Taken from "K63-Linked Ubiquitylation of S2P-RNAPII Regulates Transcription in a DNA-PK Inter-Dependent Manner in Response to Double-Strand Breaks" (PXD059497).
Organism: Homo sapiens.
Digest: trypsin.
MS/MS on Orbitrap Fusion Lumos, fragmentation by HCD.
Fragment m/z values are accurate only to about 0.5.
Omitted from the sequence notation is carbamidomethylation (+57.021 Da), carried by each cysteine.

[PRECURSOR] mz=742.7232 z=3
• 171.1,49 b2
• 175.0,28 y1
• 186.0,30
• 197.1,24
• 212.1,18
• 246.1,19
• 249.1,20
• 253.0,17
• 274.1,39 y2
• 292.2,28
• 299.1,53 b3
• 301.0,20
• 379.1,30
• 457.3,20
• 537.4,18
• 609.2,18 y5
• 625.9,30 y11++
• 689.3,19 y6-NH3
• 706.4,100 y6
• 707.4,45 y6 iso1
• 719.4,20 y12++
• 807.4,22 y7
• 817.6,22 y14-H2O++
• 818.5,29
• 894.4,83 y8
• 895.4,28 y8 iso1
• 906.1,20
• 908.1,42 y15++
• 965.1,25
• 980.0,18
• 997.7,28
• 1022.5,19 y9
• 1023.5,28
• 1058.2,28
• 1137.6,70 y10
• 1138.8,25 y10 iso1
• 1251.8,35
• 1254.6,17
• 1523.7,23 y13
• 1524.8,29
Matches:
- LGQIYQSWLDKSTPYTAVR | confident
PTMs: none; Elemental formula: C102H156N26O30; Monoisotopic mass: 2225.1481 Da; Mass error: -0.1 ppm; Intensity explained: 59%; Bonds covered: 14 of 18; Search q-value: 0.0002; Protein's organism: Homo sapiens; Precursor neutral mass: 2225.148 Da; Stretches of unproven order: L1-G2, Y5-Q6, Y15-A17